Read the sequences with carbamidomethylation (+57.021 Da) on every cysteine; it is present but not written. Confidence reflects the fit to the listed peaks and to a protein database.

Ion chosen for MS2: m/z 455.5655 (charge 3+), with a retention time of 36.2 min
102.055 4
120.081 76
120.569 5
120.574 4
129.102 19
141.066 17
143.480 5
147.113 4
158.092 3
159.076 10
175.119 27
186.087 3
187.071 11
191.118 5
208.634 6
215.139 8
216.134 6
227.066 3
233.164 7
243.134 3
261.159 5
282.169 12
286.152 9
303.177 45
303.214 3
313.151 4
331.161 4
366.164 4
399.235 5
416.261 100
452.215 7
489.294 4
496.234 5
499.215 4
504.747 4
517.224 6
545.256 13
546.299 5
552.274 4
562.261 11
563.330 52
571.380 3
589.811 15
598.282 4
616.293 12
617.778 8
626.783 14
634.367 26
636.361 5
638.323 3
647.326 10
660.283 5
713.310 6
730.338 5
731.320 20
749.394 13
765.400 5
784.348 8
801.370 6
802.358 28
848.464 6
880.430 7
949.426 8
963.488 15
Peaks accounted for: 175.12: y1 +R; 303.18: y2 +Q; 416.26: y3 +L; 208.63: y3++; 563.33: y4 +F; 282.17: y4++; 634.37: y5 +A; 749.39: y6 +D; 848.46: y7 +V; 963.49: y8 +D; 546.30: y9++ +K; 589.81: y10++ +S; 647.33: y11++ +N(deam); 187.07: b2 +AN(deam); 517.22: b5 +SKD; 616.29: b6 +V; 731.32: b7 +D; 366.16: b7++; 802.36: b8 +A; 949.43: b9 +F; 158.09: y1-NH3; 286.15: y2-NH3; 399.24: y3-NH3; 638.32: y11-H2O++; 499.22: b5-H2O; 598.28: b6-H2O; 713.31: b7-H2O; 784.35: b8-H2O; 159.08: a2; 216.13: internal SK; 233.16: internal FL-CO; 261.16: internal FL; 313.15: internal N(deam)SK-H2O; 331.16: internal N(deam)SK; 120.08: immonium F
Peptide candidates:
  AN(deam)SKDVDAFLQR 99%
PTMs: deamidation on N2 | Molecular formula: C58H93N17O21 | Theoretical neutral mass: 1363.6732 Da | Precursor mass error: +1.1 ppm | Explained intensity: 75% | Bond coverage: 11 of 11 | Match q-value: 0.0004 | Species: Caenorhabditis elegans | Order not shown by the fragments: none

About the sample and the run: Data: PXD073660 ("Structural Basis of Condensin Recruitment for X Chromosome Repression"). Sample from Caenorhabditis elegans. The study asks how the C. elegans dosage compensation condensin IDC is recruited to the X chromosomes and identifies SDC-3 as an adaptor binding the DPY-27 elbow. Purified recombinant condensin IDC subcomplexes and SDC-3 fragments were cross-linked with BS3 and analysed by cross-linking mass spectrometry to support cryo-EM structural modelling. Experimental condition: treatment: BS3 cross-linking; dose: 0.5 mM BS3; extract: in-gel trypsin digest of cross-linked bands. The protease here was trypsin. What were the spectra measured on? Orbitrap Ascend.